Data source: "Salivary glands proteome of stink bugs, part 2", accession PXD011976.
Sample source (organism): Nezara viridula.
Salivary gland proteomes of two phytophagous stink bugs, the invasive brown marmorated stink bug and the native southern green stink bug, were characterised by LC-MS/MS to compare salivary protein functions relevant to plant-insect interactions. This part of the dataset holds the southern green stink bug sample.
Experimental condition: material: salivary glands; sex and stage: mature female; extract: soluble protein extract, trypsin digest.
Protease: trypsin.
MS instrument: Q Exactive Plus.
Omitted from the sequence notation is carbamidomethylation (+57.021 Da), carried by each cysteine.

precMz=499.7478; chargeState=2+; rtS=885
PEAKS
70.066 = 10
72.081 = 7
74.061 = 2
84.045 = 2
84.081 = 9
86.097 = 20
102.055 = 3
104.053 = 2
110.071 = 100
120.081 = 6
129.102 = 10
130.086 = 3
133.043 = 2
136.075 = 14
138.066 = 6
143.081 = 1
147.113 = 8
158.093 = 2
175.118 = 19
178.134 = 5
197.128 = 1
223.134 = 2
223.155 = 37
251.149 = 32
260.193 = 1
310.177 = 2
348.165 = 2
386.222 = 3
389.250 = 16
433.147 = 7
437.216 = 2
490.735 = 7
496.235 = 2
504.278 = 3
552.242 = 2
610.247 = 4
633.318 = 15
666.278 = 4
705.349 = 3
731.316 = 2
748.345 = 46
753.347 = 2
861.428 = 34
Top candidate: HLDEDTLR, probability 99%
Elemental formula: C41H67N13O16
Monoisotopic mass: 997.4829 Da
Precursor mass error: -1.8 ppm
Order not shown by the fragments: T6-L7
Interpreted peaks:
74.061	imm T
84.045	imm E-H2O
86.097	imm L/I
102.055	imm E
110.071	imm H
158.093	y1-NH3
175.118	y1
223.155	a2
251.149	b2
348.165	b3-H2O
389.250	y3
504.278	y4
610.247	b5
633.318	y5
731.316	y6-NH3
748.345	y6
861.428	y7